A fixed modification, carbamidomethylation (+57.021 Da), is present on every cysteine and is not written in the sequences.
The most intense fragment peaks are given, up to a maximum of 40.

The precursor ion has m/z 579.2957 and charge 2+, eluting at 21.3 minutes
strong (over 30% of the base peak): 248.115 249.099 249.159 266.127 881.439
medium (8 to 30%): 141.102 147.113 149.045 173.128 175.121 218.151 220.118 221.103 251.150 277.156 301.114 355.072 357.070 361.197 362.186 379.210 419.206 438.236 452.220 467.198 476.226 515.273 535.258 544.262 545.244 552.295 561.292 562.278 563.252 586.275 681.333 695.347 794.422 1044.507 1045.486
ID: IYSLNEGYAK
Est. probability: 99%
Modified residues: none; Molecular formula: C53H80N12O17; Backbone bonds with an ion: 5 of 9; Protein's organism: Homo sapiens; Neutral mass: 1156.577 Da; Residues whose order the peaks leave open: S3-E6, G7-Y8
What each peak is:
- 249.159: a2
- 881.439: y8
- 438.236: y4
- 218.151: y2
- 1044.507: y9
- 277.156: b2
- 147.113: y1
- 301.114: internal NEG

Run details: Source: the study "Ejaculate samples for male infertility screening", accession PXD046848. Taxon: Homo sapiens. The sample: material: whole ejaculate; clinical group: healthy normozoospermic fertile. Cleaved with trypsin. What were the spectra measured on? Q Exactive HF.